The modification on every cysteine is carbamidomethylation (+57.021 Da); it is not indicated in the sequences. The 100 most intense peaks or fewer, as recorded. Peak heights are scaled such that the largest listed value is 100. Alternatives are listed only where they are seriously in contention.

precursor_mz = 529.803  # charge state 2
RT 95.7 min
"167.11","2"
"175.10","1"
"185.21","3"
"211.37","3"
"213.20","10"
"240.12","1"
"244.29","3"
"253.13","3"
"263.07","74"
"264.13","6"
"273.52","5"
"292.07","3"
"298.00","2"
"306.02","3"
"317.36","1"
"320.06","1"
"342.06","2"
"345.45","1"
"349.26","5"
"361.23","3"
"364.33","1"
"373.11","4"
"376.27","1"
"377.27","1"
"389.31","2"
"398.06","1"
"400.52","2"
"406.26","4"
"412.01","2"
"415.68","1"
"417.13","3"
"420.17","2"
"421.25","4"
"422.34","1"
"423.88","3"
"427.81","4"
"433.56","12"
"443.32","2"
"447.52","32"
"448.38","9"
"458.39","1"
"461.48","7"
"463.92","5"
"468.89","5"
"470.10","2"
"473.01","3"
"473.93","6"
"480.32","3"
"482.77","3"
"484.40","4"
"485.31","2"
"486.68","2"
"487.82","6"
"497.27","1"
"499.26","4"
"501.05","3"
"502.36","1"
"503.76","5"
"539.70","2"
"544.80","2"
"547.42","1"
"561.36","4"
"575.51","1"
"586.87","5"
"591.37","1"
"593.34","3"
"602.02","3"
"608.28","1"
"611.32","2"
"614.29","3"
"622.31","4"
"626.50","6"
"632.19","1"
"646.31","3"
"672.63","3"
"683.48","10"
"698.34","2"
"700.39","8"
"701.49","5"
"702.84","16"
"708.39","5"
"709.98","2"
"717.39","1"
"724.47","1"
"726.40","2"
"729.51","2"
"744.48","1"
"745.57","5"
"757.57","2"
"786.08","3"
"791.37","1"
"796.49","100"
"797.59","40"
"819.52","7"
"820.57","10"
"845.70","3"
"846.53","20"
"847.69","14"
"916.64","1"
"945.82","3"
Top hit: LVYHLGLPF, 0.98
Formula: C54H79N11O11 | Calculated mass: 1057.5961 Da | Share of listed intensity explained: 52% | Backbone bonds with an ion: 4 of 8 | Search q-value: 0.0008 | Protein match: Selenoprotein P (SELENOP, P49908) | Cleavage: one end was not made by the enzyme | Residues the ladder does not order: L1-V2, Y3-L5, G6-L7
Interpreted peaks: 263.07 [y2]; 846.53 [y7]; 213.20 [b2]; 626.50 [b5]; 796.49 [b7]; 447.52 [b8++]; 185.21 [a2]; 683.48 [y6 or b6]; 797.59 [b7 isotope]; 847.69 [y7 isotope]

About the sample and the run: Sample organism: Homo sapiens. Sample details: material: blood plasma, immunodepleted of 14 abundant proteins. Digestion: trypsin. Recorded with CID fragmentation (instrument: LTQ Orbitrap Elite). Expect fragment mass errors of up to 0.5 m/z.